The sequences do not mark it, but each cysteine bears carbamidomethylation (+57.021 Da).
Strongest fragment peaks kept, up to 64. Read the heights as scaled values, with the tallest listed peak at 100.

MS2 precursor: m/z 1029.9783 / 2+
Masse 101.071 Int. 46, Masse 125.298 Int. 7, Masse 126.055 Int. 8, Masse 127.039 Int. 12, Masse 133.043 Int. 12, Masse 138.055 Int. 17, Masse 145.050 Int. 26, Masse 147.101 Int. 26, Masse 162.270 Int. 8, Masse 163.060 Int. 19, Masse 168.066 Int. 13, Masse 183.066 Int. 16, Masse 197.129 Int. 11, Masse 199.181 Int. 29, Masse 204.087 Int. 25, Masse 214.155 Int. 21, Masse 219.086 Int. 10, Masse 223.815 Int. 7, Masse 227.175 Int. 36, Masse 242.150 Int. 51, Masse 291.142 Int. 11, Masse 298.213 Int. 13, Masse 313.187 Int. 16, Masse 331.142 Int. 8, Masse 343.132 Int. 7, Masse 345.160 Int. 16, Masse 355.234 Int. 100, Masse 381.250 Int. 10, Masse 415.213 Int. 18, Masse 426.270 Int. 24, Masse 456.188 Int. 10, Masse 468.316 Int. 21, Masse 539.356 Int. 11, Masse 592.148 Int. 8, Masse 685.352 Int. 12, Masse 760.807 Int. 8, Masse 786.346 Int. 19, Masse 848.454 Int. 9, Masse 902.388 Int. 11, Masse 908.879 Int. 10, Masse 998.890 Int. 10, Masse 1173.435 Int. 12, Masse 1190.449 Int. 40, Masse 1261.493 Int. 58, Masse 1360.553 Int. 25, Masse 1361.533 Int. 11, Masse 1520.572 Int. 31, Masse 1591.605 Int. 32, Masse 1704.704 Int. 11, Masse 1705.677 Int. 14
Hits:
1. ILQLACVACEDNQEHMK [almost certain]
PTMs: only the fixed ones
Formula: C84H139N25O29S3
Explained intensity: 65%
Bonds covered: 9 of 16
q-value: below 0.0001
Organism: Chlamydomonas reinhardtii
Precursor neutral mass: 2057.942 Da
Order not shown by the fragments: C9-D11, N12-E14, H15-K17
Fragment assignments: {"y3 +HMK": 415.213, "y6 +NQE": 786.346, "y9 +CED": 1190.449, "y10 +A": 1261.493, "y11 +V": 1360.553, "y12 +C": 1520.572, "y12++": 760.807, "y13 +A": 1591.605, "y14 +L": 1704.704, "b2 +IL": 227.175, "b3 +Q": 355.234, "b4 +L": 468.316, "b5 +A": 539.356, "y9-NH3": 1173.435, "a2": 199.181, "internal LQ-CO": 214.155, "internal LQ": 242.150, "internal QLA": 313.187, "internal ACV": 331.142, "internal LAC": 345.160, "internal LQLA": 426.270, "immonium Q": 101.071, "immonium C(cam)": 133.043}

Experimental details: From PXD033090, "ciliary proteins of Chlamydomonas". This sample is of Chlamydomonas reinhardtii origin. The sample: strain: 21gr (CC-1690, mt+); genotype: wild type; material: cilia. The protease here was trypsin. Fragmentation by HCD; spectra measured on Q Exactive HF.